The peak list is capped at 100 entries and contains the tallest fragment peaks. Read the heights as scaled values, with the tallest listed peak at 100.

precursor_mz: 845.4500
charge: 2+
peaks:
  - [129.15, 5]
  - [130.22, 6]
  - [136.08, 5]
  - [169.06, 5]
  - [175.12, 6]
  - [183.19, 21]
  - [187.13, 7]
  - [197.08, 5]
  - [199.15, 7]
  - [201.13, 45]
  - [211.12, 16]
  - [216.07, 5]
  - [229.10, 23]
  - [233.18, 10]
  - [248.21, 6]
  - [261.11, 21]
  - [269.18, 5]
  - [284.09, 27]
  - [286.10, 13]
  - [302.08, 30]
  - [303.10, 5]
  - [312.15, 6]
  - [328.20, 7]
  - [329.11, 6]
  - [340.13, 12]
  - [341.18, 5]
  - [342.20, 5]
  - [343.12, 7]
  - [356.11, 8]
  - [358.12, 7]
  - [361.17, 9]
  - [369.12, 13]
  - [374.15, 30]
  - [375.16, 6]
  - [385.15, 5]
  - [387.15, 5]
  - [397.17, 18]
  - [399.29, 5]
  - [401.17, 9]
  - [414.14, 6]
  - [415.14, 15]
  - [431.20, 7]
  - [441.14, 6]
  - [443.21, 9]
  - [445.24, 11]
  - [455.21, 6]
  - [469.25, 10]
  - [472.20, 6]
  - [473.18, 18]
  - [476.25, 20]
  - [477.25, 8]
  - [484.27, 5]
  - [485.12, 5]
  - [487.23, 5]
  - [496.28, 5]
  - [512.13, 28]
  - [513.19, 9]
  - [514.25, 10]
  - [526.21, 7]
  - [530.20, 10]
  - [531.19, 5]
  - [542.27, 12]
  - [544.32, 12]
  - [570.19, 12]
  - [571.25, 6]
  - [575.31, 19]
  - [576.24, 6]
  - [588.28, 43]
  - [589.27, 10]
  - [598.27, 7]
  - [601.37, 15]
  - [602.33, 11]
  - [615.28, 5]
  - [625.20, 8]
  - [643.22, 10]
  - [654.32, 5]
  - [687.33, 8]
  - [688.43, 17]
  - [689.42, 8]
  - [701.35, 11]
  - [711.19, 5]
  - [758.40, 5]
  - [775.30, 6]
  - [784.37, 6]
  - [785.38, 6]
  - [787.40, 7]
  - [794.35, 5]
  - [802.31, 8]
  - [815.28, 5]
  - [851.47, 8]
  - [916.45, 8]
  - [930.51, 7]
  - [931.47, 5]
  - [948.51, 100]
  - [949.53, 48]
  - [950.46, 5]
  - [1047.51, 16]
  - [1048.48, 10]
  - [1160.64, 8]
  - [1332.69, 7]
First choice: EVEGDLVPYLVDLTK, probability 0.99
Modified residues: none | Chemical formula: C77H124N16O26 | Monoisotopic mass: 1688.8873 Da | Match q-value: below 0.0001 | Taxon: Trichodesmium erythraeum | Neutral mass: 1688.885 Da | Order not shown by the fragments: E1-V2, T14-K15
Assignments: y_2 248.21, y_3 361.17, y_4 476.25, y_5 575.31, y_6 688.43, y_7 851.47, y_8 948.51, y_9 1047.51, y_10 1160.64, y_12 1332.69, b_2 229.10, b_3 358.12, b_4 415.14, b_5 530.20, b_6 643.22, y_1-H2O 129.15, y_3-H2O 343.12, y_8-H2O 930.51, b_2-H2O 211.12, b_3-H2O 340.13, b_4-H2O 397.17, b_5-H2O 512.13, b_6-H2O 625.20, a_2 201.13, a_4 387.15, a_6 615.28, Y immonium 136.08, y_4 13C 477.25, b_5-H2O 13C 513.19, b_5 13C 531.19, y_5 13C 576.24, y_6 13C 689.42, y_8 13C 949.53, y_9 13C 1048.48

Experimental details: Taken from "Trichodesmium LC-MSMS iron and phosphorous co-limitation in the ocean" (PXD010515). Source species: Trichodesmium erythraeum IMS101. Digest: trypsin. Source instrument: Orbitrap Fusion. MS2 resolution: low (0.5 m/z tolerance).